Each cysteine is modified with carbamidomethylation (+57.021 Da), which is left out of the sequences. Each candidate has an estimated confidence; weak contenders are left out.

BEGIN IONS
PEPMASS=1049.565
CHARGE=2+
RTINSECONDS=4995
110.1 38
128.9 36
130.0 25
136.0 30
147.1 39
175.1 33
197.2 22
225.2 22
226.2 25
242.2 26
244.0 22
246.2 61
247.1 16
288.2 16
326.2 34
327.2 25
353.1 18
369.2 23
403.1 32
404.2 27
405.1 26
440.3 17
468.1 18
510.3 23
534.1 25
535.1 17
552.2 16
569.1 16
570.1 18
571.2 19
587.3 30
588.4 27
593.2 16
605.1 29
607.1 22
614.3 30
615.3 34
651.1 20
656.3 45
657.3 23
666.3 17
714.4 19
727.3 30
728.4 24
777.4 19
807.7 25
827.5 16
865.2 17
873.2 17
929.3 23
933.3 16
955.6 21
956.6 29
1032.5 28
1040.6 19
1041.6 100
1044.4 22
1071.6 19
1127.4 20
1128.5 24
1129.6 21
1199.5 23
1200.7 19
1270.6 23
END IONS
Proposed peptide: ELQDTLEAAGDKLQANLLR, fairly high
Formula: C89H152N26O32; Intensity explained: 15%; Backbone bonds with an ion: 6 of 18; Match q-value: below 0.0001; Precursor neutral mass: 2097.115 Da; Residues whose order the peaks leave open: E1-T5, L6-D11, Q14-L17
Annotation:
| m/z | ion |
|---|---|
| 175.1 | y1 +R |
| 288.2 | y2 +L |
| 714.4 | y6 |
| 827.5 | y7 +L |
| 955.6 | y8 +K |
| 587.3 | b5 |
| 225.2 | b2-H2O |
| 353.1 | b3-H2O |
| 468.1 | b4-H2O |
| 569.1 | b5-H2O |
| 570.1 | b5-NH3 |
| 1040.6 | parent-H2O²⁺ |

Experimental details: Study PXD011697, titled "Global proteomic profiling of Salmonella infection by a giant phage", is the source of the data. This one is from Salmonella phage SPN3US. Sample conditions: material: cells; medium: M9CA medium with glucose. Cleavage enzyme: trypsin. Analysis was carried out on Orbitrap Fusion Lumos. Fragments were measured at unit resolution, so match them within 0.5 m/z.